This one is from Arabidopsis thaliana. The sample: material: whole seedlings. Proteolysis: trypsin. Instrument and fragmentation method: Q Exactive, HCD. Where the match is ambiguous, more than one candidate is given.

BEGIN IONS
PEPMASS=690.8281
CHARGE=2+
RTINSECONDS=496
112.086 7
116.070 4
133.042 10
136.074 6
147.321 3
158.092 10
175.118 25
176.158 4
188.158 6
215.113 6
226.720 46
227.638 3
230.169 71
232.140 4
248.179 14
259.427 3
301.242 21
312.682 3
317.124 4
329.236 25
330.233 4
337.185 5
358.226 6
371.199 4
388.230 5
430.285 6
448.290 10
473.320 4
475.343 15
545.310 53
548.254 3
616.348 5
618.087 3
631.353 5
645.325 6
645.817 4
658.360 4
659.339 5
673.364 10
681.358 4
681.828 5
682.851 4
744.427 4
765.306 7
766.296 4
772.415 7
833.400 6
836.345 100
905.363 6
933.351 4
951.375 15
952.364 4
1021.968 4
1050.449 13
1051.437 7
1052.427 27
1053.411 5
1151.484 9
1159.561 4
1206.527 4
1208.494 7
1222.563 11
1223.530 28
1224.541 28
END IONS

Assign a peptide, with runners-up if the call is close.
(tmt)-VTN(deam)AGC(cam)C(cam)GVGR
Certainty: almost certain, 99%
Alternatives: none found

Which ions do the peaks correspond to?
836.345 y8
230.169 whole tag
545.310 b3
1052.427 y10
175.118 y1
329.236 b1
301.242 a1
951.375 y9
1050.449 b8
673.364 b5
133.042 immonium C(cam)
158.092 y1-NH3
1051.437 b8 M+1
112.086 immonium R-NH3
765.306 y7
430.285 b2
833.400 b6
215.113 y2-NH3
388.230 y4
616.348 b4
681.828 parent-H2O 2+
1206.527 b10
952.364 y9 M+1
317.124 internal C(cam)GV
371.199 y4-NH3
232.140 y2
548.254 y5

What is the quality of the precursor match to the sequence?
With a calculated m/z of 690.8317, the error comes to -5.2 ppm.